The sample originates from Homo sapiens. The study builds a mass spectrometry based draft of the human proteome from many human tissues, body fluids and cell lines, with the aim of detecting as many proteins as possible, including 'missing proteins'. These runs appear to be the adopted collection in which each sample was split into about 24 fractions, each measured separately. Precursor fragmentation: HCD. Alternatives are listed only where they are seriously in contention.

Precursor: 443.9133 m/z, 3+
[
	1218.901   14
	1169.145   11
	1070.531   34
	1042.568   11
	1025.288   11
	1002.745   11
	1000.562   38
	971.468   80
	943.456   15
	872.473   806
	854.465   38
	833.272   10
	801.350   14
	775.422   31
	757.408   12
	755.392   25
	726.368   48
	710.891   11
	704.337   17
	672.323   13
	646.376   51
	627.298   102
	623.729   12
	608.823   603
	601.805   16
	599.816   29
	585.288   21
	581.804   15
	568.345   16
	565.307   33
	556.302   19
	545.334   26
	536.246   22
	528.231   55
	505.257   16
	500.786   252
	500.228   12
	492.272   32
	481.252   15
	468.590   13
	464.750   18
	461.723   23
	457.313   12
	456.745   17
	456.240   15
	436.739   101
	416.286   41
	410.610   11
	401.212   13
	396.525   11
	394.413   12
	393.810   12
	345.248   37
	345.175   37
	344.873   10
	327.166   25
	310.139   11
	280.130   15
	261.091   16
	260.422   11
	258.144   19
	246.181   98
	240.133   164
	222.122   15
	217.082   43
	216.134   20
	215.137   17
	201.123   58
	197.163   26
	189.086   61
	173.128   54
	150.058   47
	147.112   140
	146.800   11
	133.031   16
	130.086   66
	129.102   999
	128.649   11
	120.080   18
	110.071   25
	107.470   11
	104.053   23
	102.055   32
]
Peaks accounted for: y1 at 147.112 | y2 at 246.181 | y3 at 345.248 | y3(2+) at 173.128 | y4 at 416.286 | y6 at 646.376 | y7 at 775.422 | y8 at 872.473 | y8(2+) at 436.739 | y9 at 1000.562 | y9(2+) at 500.786 | y10(2+) at 565.307 | y11(2+) at 608.823 | b2 at 201.123 | y1-H2O at 129.102 | y1-NH3 at 130.086 | y7-H2O at 757.408 | y8-H2O at 854.465 | y9-NH3(2+) at 492.272 | y10-H2O(2+) at 556.302 | y11-H2O(2+) at 599.816 | internal-SE-CO at 189.086 | internal-SE at 217.082 | internal-EK-H2O at 240.133 | internal-EK at 258.144 | internal-SEK-H2O at 327.166 | internal-SEK at 345.175 | internal-PETEA at 528.231 | internal-PETEAV at 627.298 | imm E at 102.055
Sequence: ISEKPETEAVVK
Probability: 99%
Competing matches: none close
Precursor mass error: -0.5 ppm | Cleavages seen: 10 of 11 | Order not fixed by the main ion series: T7-E8